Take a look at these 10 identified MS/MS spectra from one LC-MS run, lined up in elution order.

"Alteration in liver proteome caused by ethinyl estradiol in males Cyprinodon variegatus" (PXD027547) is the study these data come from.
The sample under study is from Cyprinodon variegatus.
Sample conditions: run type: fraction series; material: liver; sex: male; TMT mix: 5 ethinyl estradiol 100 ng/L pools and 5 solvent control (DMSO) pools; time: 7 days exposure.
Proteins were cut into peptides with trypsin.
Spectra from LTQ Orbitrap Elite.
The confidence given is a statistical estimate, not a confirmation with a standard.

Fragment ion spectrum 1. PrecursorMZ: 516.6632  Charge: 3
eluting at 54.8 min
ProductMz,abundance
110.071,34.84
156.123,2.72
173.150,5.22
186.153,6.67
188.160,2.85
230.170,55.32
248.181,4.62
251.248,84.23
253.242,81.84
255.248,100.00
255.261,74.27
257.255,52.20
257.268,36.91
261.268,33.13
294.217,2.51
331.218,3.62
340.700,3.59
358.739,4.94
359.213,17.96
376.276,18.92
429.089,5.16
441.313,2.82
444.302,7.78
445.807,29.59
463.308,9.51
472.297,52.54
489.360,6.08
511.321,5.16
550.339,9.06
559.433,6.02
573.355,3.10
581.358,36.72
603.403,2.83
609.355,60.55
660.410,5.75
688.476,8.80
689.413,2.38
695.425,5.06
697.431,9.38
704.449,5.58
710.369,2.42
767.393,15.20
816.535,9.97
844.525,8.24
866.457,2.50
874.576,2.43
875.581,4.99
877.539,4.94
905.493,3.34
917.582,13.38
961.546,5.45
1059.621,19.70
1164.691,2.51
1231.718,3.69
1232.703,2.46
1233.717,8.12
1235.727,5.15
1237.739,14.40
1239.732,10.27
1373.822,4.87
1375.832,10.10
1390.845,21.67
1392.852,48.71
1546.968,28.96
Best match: (tmt)-K(tmt)EQTNLK(tmt)
How sure: very likely
Precursor mass error: +1.7 ppm
Fragment assignments:
230.170,cleaved tag
294.217,b1++
358.739,b2++
376.276,y1
489.360,y2
559.433,a1
603.403,y3
688.476,a2
704.449,y4
816.535,a3
844.525,b3
961.546,y6
1059.621,b5

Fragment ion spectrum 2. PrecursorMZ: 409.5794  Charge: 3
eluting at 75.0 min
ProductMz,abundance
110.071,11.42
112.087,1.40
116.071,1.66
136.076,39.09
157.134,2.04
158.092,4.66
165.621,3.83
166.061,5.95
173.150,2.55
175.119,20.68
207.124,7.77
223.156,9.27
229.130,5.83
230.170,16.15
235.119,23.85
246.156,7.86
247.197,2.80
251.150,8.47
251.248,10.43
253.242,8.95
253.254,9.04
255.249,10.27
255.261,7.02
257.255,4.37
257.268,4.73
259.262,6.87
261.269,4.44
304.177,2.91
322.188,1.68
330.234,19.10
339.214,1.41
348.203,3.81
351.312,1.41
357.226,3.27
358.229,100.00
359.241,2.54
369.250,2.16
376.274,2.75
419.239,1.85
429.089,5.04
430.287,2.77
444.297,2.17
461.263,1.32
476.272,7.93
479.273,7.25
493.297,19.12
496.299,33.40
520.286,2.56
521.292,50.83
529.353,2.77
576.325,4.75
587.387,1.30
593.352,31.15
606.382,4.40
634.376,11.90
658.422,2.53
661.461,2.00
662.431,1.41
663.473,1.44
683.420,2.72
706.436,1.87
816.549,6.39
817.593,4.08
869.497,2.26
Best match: (tmt)-QYLPHLAR
How sure: near certain
Precursor mass error: +2.4 ppm
Fragment assignments:
110.071,immonium H
112.087,immonium R-NH3
136.076,immonium Y
158.092,y1-NH3
175.119,y1
207.124,int(PH-CO)
223.156,int(HL-CO)
229.130,y2-NH3
230.170,cleaved tag
235.119,int(PH)
246.156,y2
251.150,int(HL)
322.188,int(HLA)
330.234,a1
348.203,int(LPH)
358.229,b1
359.241,y3
419.239,int(PHLA)
479.273,y4-NH3
493.297,a2
496.299,y4
521.292,b2
576.325,y5-NH3
593.352,y5
606.382,a3
634.376,b3
706.436,y6
869.497,y7

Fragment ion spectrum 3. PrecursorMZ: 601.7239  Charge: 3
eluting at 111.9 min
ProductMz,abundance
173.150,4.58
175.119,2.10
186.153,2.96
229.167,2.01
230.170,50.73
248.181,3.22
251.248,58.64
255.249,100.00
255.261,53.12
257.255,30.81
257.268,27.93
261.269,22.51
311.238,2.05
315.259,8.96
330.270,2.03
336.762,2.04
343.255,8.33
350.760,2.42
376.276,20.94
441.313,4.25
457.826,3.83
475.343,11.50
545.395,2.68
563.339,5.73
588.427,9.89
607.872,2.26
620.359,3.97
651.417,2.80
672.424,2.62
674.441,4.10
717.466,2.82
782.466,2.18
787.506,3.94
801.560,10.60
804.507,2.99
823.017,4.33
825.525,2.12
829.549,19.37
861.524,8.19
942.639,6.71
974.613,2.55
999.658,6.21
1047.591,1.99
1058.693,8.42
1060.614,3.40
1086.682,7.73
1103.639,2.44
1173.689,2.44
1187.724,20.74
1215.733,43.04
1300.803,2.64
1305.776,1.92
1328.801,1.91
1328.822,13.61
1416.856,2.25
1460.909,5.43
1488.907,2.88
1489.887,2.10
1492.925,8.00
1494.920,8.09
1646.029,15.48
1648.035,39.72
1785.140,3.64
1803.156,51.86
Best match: (tmt)-IK(tmt)ELGSELVK(tmt)
How sure: near certain
Precursor mass error: +0.7 ppm
Fragment assignments:
230.170,cleaved tag
315.259,a1
343.255,b1
350.760,b2++
376.276,y1
475.343,y2
588.427,y3
717.466,y4
801.560,a3
804.507,y5
829.549,b3
861.524,y6
942.639,b4
974.613,y7
999.658,b5
1058.693,a6
1086.682,b6
1215.733,b7
1328.822,b8
1460.909,y9
1803.156,parent

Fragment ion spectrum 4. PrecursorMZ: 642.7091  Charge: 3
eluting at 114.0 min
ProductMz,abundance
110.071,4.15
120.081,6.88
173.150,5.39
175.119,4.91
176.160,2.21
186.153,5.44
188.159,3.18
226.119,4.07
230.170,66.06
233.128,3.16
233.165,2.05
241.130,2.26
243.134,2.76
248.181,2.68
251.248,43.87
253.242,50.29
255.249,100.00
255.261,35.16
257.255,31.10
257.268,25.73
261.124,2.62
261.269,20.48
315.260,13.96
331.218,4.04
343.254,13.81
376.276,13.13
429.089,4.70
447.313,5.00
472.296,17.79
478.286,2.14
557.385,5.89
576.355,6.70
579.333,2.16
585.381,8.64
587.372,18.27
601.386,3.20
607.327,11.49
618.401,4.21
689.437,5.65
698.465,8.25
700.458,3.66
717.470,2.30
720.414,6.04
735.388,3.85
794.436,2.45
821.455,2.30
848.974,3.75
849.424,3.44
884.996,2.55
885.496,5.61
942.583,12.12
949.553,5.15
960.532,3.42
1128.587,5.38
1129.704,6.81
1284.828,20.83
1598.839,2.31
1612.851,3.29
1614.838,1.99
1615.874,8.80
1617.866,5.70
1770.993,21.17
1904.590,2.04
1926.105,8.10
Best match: (tmt)-TFELTRPYLEAK(tmt)
How sure: very likely
Precursor mass error: +1.4 ppm
Fragment assignments:
120.081,immonium F
230.170,cleaved tag
331.218,b1
376.276,y1
447.313,y2
478.286,b2
576.355,y3
579.333,a3
607.327,b3
689.437,y4
720.414,b4
821.455,b5
949.553,y6
960.532,b6-NH3
1926.105,parent
Likely also present: (tmt)-IEIIPNK(tmt), charge 2, m/z 642.92; its peaks: b2 472.296, b3 585.381, y3 587.372, b4 698.465, y4 700.458, y6 942.583

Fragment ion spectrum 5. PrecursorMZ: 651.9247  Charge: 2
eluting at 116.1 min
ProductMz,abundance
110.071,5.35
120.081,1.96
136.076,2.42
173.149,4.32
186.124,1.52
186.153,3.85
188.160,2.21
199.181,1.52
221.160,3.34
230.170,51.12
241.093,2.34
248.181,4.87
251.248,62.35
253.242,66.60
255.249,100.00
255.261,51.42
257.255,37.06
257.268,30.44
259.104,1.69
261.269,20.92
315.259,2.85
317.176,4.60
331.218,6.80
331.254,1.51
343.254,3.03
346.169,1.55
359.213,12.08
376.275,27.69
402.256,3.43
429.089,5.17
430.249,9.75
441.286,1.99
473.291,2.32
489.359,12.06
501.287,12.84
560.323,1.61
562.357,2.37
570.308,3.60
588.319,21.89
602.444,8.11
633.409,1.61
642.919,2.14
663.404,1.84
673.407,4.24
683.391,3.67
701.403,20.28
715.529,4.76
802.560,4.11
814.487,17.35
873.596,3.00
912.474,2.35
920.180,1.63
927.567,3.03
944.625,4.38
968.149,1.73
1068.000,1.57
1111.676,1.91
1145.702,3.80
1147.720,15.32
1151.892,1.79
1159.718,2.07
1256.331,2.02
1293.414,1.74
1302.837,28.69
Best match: (tmt)-EAASLLLK(tmt)
How sure: near certain
Precursor mass error: +1.9 ppm
Fragment assignments:
230.170,cleaved tag
331.218,a1
359.213,b1
376.275,y1
402.256,a2
430.249,b2
473.291,a3
489.359,y2
501.287,b3
560.323,a4
570.308,b4-H2O
588.319,b4
602.444,y3
642.919,parent-H2O++
673.407,a5
683.391,b5-H2O
701.403,b5
715.529,y4
802.560,y5
814.487,b6
873.596,y6
927.567,b7
944.625,y7
1302.837,parent

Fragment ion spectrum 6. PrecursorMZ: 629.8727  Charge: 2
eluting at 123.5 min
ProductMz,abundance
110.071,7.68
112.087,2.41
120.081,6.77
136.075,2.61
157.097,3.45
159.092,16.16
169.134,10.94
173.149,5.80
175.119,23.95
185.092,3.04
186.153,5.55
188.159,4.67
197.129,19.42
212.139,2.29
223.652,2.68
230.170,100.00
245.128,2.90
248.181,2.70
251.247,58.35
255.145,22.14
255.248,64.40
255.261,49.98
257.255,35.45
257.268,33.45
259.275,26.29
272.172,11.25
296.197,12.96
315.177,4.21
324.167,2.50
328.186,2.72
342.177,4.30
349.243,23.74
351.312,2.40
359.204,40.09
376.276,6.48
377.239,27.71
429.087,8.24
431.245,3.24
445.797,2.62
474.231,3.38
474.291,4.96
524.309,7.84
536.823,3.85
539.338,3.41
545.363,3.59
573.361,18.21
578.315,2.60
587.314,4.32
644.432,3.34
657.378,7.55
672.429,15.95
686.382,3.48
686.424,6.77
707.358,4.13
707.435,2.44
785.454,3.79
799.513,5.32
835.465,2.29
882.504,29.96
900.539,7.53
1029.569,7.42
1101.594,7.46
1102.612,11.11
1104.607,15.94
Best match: (tmt)-FPVVLDSPR
How sure: near certain
Precursor mass error: +1.9 ppm
Fragment assignments:
112.087,immonium R-NH3
120.081,immonium F
175.119,y1
230.170,cleaved tag
255.145,y2-NH3
272.172,y2
296.197,int(PVV)
328.186,int(VLD)
342.177,y3-NH3
349.243,a1
359.204,y3
377.239,b1
474.231,y4
474.291,b2
524.309,int(PVVLD)
545.363,a3
573.361,b3
587.314,y5
644.432,a4
672.429,b4
686.382,y6
785.454,y7
882.504,y8
900.539,b6

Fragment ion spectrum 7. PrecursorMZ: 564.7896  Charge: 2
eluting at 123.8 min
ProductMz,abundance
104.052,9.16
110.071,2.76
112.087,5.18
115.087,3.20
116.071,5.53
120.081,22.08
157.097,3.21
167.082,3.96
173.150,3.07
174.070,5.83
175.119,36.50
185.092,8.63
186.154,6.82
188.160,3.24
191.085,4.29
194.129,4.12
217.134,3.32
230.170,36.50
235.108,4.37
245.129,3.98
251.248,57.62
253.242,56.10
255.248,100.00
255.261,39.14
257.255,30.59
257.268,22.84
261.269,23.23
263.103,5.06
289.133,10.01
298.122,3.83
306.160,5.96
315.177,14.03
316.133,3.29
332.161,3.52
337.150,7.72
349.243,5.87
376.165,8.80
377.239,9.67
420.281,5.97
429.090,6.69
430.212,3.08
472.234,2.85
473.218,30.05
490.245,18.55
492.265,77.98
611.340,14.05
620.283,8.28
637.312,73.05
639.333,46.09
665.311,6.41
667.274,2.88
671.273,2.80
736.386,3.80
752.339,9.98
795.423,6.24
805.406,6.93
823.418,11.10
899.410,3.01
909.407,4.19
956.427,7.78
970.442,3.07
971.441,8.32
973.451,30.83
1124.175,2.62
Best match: (tmt)-FDFPSMR
How sure: near certain
Precursor mass error: +0.9 ppm
Fragment assignments:
104.052,immonium M
112.087,immonium R-NH3
120.081,immonium F
157.097,int(PS-CO)
167.082,int(PS-H2O)
175.119,y1
185.092,int(PS)
217.134,int(FP-CO)
230.170,cleaved tag
235.108,int(DF-CO)
245.129,int(FP)
263.103,int(DF)
289.133,y2-NH3
298.122,int(PSM-H2O)
306.160,y2
316.133,int(PSM)
332.161,int(FPS)
349.243,a1
376.165,y3-NH3
377.239,b1
472.234,y4-H2O
473.218,y4-NH3
490.245,y4
492.265,b2
611.340,a3
620.283,y5-NH3
637.312,y5
639.333,b3
736.386,b4
752.339,y6
795.423,a5
805.406,b5-H2O
823.418,b5

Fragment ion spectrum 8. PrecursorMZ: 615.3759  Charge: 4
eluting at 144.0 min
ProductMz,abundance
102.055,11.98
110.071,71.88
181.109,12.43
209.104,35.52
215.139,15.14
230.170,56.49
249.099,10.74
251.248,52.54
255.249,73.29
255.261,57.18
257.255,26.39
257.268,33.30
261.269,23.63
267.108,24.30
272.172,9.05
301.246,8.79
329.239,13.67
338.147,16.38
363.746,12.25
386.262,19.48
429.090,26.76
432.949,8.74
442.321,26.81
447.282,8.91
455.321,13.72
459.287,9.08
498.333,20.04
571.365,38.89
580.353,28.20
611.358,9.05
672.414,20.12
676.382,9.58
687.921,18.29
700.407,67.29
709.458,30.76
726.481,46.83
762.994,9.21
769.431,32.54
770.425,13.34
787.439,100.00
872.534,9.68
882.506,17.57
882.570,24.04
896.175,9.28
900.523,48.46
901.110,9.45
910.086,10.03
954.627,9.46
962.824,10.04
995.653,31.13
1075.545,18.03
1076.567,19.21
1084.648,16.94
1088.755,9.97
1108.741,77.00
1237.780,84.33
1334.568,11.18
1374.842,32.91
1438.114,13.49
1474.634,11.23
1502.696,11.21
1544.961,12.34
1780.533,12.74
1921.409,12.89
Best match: (tmt)-VLEESLLAHELLGVPK(tmt)PR
How sure: near certain
Precursor mass error: +0.8 ppm
Fragment assignments:
102.055,immonium E
110.071,immonium H
181.109,int(AH-CO)
209.104,int(AH)
230.170,cleaved tag
249.099,int(HE-H2O)
267.108,int(HE)
272.172,y2
301.246,a1
329.239,b1
338.147,int(AHE)
363.746,y4++
442.321,b2
455.321,int(PK(tmt))
498.333,y7++
571.365,b3
611.358,b9++
672.414,a4
687.921,y10++
700.407,b4
709.458,y4-NH3
726.481,y4
769.431,b5-H2O
787.439,b5
872.534,a6
882.506,b6-H2O
882.570,y6
900.523,b6
995.653,y7
1084.648,b8
1108.741,y8
1237.780,y9
1374.842,y10

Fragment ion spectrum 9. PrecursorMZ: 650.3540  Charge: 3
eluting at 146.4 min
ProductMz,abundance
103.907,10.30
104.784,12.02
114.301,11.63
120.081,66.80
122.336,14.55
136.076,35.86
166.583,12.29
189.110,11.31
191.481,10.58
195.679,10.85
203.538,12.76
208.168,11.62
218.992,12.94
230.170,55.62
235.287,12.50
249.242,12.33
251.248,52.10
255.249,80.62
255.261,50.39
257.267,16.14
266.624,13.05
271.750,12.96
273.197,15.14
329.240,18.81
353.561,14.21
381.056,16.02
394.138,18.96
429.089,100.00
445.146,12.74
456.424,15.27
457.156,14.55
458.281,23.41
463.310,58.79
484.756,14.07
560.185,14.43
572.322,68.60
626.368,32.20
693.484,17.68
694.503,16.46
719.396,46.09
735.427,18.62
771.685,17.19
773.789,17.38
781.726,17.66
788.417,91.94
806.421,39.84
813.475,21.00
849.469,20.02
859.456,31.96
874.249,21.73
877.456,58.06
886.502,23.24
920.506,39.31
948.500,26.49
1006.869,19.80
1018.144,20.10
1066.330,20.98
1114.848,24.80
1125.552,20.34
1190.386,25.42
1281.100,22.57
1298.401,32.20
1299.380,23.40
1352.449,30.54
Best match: (tmt)-VENFSAAVEFYSK(tmt)
How sure: near certain
Precursor mass error: +2.8 ppm
Fragment assignments:
120.081,immonium F
136.076,immonium Y
230.170,cleaved tag
329.240,b1
458.281,b2
463.310,y2
572.322,b3
626.368,y3
719.396,b4
788.417,b5-H2O
806.421,b5
849.469,a6
859.456,b6-H2O
877.456,b6
920.506,a7
948.500,b7

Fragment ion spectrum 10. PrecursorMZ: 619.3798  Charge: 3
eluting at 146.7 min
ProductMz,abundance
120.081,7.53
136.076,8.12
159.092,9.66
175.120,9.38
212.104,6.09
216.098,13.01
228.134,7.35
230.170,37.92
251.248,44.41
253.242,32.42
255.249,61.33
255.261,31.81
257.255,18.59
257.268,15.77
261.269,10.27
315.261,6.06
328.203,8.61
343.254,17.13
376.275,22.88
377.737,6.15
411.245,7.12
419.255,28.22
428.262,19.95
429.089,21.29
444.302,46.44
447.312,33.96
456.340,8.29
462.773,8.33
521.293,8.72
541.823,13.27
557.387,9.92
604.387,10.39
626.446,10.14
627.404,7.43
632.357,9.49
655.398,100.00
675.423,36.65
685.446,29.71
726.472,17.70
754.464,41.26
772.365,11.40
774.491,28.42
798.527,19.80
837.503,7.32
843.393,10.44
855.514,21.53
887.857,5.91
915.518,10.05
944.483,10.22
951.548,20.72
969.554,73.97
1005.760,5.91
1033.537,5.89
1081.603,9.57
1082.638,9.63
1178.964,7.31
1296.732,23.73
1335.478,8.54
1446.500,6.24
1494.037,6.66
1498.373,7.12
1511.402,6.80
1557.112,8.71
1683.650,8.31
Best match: (tmt)-LTPNVTNIVDIAK(tmt)
How sure: near certain
Precursor mass error: -0.5 ppm
Fragment assignments:
212.104,int(PN)
216.098,int(TN)
228.134,int(NI)
230.170,cleaved tag
315.261,a1
343.254,b1
376.275,y1
444.302,b2
447.312,y2
627.404,a4
655.398,b4
675.423,y4
726.472,a5
754.464,b5
774.491,y5
837.503,b6-H2O
855.514,b6
951.548,b7-H2O
969.554,b7
1082.638,b8
1296.732,b10